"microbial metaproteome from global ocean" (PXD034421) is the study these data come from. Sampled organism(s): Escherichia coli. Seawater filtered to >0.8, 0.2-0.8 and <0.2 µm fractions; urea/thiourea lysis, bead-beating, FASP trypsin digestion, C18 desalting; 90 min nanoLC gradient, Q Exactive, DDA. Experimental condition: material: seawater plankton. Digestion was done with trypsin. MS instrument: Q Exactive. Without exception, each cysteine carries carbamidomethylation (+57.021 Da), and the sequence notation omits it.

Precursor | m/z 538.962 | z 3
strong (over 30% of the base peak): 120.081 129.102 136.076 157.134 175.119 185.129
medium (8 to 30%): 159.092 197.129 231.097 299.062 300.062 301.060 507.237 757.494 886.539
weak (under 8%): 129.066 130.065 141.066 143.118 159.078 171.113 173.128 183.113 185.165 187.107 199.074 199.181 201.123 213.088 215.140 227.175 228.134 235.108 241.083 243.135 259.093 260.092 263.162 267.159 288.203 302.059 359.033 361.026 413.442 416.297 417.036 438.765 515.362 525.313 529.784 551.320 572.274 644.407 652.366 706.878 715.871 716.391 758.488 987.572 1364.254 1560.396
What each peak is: [(175.119, "y1 +R"), (288.203, "y2 +I"), (416.297, "y3 +K"), (515.362, "y4 +V"), (644.407, "y5 +E"), (757.494, "y6 +L"), (886.539, "y7 +E"), (987.572, "y8 +T"), (551.320, "y9 2+ +N"), (715.871, "y12 2+ +EEA"), (185.129, "b2 +AL"), (706.878, "y12-H2O 2+"), (157.134, "a2")]
Best candidate: ALEEANTELEVKIR
Confidence: 0.99
PTMs: none; Share of listed intensity explained: 35%; Cleavages seen: 10 of 13; Protein: Keratin, type I cytoskeletal 17 (KRT17, Q04695); Residues: 104-117; Taxon: Homo sapiens; Precursor neutral mass: 1613.864 Da